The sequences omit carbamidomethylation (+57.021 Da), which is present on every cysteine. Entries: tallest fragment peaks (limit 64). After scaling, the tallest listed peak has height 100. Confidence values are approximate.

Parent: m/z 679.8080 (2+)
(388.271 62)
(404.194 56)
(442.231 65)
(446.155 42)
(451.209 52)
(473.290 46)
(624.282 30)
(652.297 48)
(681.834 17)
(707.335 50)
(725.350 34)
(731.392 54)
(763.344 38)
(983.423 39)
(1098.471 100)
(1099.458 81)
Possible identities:
#1 FIDEFTMACPK | 90%
Chemical formula: C61H91N13O18S2
Precursor mass error: -2.4 ppm
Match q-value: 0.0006
Taxon: Chlamydomonas reinhardtii
Precursor neutral mass: 1357.601 Da
Order not fixed by the main ion series: F1-I2, E4-F5, T6-A8, C9-K11
Peak annotations: 404.194 = y3 | 652.297 = b5 | 707.335 = y6 | 983.423 = y8 | 1098.471 = y9

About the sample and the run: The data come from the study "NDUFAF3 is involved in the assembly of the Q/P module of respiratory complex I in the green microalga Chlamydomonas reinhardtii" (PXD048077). Sample organism: Chlamydomonas reinhardtii. The study asks how mitochondrial complex I, including the ferredoxin bridge and carbonic anhydrase domain, is assembled in Chlamydomonas reinhardtii, focusing on the assembly factor NDUFAF3. Mitochondria from a strain with C-terminally 3xFLAG-tagged NDUFAF3 were used for anti-FLAG immunoprecipitations, compared with wild-type mitochondria. Protein G immunoprecipitations with or without TYKY antibodies were also run, and interacting proteins were identified by mass spectrometry. Sample details: material: purified mitochondria; extract: immunoprecipitation eluate. The peptides come from proteins digested with trypsin. Instrument: Q Exactive.